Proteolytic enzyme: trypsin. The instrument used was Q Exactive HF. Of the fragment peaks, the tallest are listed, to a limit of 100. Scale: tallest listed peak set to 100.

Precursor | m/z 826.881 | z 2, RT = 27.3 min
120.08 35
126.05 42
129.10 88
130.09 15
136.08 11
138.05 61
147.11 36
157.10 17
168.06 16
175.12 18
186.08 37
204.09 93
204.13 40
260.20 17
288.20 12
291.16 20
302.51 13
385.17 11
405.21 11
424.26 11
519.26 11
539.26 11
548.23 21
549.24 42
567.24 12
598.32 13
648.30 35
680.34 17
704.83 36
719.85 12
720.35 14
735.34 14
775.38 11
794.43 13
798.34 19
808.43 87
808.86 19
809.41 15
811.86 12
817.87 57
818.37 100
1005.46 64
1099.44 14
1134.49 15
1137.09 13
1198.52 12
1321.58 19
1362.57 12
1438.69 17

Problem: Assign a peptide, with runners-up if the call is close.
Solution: SPFSSDRIDENNSGK - almost certain, 99%

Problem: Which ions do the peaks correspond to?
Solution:
120.08	imm F
129.10	y(1)-H2O+
130.09	y(1)-NH3+
147.11	y(1)+
157.10	a(2)+
204.13	y(2)+
291.16	y(3)+
405.21	y(4)+
519.26	y(5)+
648.30	y(6)+
817.87	parent-H2O++
818.37	parent-NH3++
1005.46	b(9)+
1134.49	b(10)+
1321.58	y(12)+
1362.57	b(12)+

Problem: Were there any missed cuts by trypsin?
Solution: The enzyme failed to cut after R7, giving a count of 1.

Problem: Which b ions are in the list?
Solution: b9, b10 and b12.

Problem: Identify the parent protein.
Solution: BAT2 N-terminal domain-containing protein (A0A7M7QR89), residues 1565 to 1579 (other genes whose proteins hold it: 21).

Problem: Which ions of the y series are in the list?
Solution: y1, y2, y3, y4, y5, y6 and y12.